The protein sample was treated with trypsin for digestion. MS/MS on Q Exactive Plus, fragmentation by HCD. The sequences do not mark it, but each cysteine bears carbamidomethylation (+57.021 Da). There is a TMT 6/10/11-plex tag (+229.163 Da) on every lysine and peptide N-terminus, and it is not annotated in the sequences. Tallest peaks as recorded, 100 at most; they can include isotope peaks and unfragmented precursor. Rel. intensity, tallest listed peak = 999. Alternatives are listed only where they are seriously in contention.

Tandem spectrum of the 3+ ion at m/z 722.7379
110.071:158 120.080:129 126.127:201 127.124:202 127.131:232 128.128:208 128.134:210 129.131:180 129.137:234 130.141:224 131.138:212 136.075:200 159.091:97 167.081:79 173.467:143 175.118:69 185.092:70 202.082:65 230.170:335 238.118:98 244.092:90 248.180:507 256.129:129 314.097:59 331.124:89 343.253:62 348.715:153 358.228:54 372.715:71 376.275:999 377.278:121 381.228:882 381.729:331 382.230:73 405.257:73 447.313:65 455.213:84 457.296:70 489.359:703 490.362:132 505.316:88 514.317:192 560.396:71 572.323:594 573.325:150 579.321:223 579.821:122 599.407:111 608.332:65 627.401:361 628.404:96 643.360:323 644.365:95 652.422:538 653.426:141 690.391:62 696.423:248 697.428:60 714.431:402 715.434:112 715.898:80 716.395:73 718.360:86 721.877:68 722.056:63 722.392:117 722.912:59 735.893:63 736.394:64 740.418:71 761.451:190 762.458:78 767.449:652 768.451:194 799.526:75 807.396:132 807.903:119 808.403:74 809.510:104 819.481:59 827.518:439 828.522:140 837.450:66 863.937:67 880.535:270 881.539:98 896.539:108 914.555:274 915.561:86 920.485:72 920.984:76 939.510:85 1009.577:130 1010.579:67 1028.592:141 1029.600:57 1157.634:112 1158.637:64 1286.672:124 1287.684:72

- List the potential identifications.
  1. LGNISLSNEELDYLK, 99%

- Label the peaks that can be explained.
  126.127 reporter; 127.124 reporter; 127.131 reporter; 128.128 reporter; 128.134 reporter; 129.131 reporter; 129.137 reporter; 130.141 reporter; 131.138 reporter; 136.075 imm. Y; 202.082 int(SN); 230.170 whole tag; 244.092 int(NE); 331.124 int(SNE); 343.253 b1; 376.275 y1; 377.278 y1 iso1; 489.359 y2; 490.362 y2 iso1; 514.317 b3; 599.407 a4; 627.401 b4; 628.404 b4 iso1; 652.422 y3; 653.426 y3 iso1; 696.423 b5-H2O; 697.428 b5-H2O iso1; 714.431 b5; 715.434 b5 iso1; 767.449 y4; 768.451 y4 iso1; 799.526 a6; 809.510 b6-H2O; 827.518 b6; 828.522 b6 iso1; 880.535 y5; 881.539 y5 iso1; 896.539 b7-H2O; 914.555 b7; 915.561 b7 iso1; 1009.577 y6; 1010.579 y6 iso1; 1028.592 b8; 1029.600 b8 iso1; 1157.634 b9; 1158.637 b9 iso1; 1286.672 b10; 1287.684 b10 iso1

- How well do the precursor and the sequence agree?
  The calculated m/z equals 722.7401; accordingly, the error equals -3.1 ppm.

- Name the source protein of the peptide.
  nicotinate phosphoribosyltransferase (CTHT_0058370, G0SCT6, Chaetomium thermophilum), residues 67 to 81.

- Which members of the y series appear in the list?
  y1, y2, y3, y4, y5 and y6.